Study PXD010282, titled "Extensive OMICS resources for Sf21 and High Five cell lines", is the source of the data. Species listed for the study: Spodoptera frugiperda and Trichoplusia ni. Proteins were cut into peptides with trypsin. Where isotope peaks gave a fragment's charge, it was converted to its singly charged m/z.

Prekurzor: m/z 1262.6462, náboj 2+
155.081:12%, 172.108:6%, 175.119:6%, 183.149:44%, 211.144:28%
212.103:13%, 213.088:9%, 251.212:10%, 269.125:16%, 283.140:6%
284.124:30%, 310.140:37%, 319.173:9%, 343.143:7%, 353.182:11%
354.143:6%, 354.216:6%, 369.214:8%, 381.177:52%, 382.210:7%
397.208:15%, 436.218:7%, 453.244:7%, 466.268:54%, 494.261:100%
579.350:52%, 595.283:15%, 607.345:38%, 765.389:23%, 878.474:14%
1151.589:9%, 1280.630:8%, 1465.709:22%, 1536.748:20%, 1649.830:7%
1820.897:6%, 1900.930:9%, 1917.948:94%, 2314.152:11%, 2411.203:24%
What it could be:
- LPPDALPGNLAGQEC(cam)ILGLEFSGR (0.99)
Modifications: carbamidomethylation on C15 | Calculated monoisotopic mass: 2523.2792 Da | Precursor mass error: -0.5 ppm | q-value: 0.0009 | Observed mass: 2523.278 Da | Stretches of unproven order: P3-A5, G8-N9, G12-Q13, C15-I16, G18-L19, E20-F21, S22-G23
Identified fragments:
175.119	y1
319.173	y3
595.283	y5
765.389	y7
878.474	y8
1151.589	y10
1280.630	y11
1465.709	y13
1536.748	y14
1649.830	y15
1820.897	y17
1917.948	y18
2314.152	y22
2411.203	y23
211.144	b2
494.261	b5
607.345	b6
1900.930	y18-NH3
183.149	a2
466.268	a5
579.350	a6
155.081	PG internal
213.088	PD internal
269.125	PGN internal
284.124	PDA internal
310.140	PPD internal
381.177	PPDA internal
382.210	LPGN internal
397.208	PDAL internal
453.244	PGNLA internal